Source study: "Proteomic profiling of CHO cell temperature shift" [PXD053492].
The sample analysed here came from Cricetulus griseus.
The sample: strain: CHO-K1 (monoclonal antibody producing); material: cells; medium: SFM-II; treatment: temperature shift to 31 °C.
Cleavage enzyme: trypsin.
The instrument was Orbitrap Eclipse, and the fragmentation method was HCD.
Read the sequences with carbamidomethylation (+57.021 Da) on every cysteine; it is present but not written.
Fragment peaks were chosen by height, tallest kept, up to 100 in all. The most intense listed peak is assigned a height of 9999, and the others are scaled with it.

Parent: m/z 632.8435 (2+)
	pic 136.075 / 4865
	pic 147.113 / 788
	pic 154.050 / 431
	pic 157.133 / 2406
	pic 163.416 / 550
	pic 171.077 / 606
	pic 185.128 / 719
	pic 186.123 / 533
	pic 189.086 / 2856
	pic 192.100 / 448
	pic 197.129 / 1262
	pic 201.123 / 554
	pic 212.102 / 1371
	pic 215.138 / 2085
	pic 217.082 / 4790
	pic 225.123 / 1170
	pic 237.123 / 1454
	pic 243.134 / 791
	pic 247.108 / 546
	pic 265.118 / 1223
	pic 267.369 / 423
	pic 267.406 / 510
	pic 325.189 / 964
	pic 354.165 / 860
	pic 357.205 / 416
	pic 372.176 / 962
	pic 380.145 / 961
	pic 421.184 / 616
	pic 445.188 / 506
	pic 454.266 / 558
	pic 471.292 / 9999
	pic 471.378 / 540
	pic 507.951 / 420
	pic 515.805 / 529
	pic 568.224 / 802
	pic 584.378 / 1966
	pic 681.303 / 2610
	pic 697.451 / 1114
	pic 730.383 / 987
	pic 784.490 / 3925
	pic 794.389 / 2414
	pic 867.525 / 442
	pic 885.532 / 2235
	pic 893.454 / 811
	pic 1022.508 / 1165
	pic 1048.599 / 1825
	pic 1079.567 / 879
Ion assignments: 471.292 = y4, 136.075 = immonium Y, 217.082 = b2, 784.490 = y7, 189.086 = a2, 681.303 = b6, 794.389 = b7, 885.532 = y8, 584.378 = y5, 1048.599 = y9, 237.123 = internal-YT-CO, 212.102 = internal-PN, 265.118 = internal-YT, 697.451 = y6, 380.145 = b3, 568.224 = b5, 147.113 = y1, 454.266 = y4-NH3, 201.123 = internal-SL, 247.108 = internal-YT-H2O, 515.805 = y9-H2O++, 867.525 = y8-H2O
Plausible peptides:
* SEYTSLIPNLK, 99%
PTMs: none
Chemical formula: C57H93N13O19
Theoretical neutral mass: 1263.6711 Da
Error: +1.1 ppm
Backbone bonds with an ion: 7 of 10
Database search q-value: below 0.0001
Measured neutral mass: 1263.672 Da